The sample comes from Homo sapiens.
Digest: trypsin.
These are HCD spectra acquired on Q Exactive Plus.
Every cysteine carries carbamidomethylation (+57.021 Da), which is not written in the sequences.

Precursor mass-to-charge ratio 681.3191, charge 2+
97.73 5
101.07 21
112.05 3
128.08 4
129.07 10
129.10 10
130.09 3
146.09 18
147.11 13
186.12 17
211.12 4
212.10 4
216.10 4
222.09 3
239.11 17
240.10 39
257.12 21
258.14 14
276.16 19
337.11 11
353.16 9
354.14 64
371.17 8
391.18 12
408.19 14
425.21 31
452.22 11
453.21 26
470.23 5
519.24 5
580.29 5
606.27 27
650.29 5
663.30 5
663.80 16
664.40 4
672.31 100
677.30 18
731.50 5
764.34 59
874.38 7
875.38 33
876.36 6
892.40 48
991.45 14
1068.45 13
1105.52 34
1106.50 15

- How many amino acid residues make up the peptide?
  It has 12 residues.

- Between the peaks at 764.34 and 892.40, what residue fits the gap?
  The observed gap, 128.06, agrees with the residue mass of glutamine (Q), 128.06.

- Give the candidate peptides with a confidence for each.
  QQNVQSASQDEK [0.99]

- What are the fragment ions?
  - 147.11: y(1)
- 276.16: y(2)
- 391.18: y(3)
- 519.24: y(4)
- 606.27: y(5)
- 677.30: y(6)
- 764.34: y(7)
- 892.40: y(8)
- 991.45: y(9)
- 1105.52: y(10)
- 257.12: b(2)
- 371.17: b(3)
- 470.23: b(4)
- 129.10: y(1)-H2O
- 130.09: y(1)-NH3
- 258.14: y(2)-H2O
- 874.38: y(8)-H2O
- 875.38: y(8)-NH3
- 239.11: b(2)-H2O
- 240.10: b(2)-NH3
- 353.16: b(3)-H2O
- 354.14: b(3)-NH3
- 452.22: b(4)-H2O
- 453.21: b(4)-NH3
- 580.29: b(5)-H2O
- 1068.45: b(10)-H2O
- 101.07: a(1)
- 672.31: precursor-H2O^2
- 216.10: internal QS

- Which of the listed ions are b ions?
  b2, b3 and b4.

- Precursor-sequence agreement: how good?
  Compared with the calculated m/z (681.3182), the error amounts to +1.3 ppm.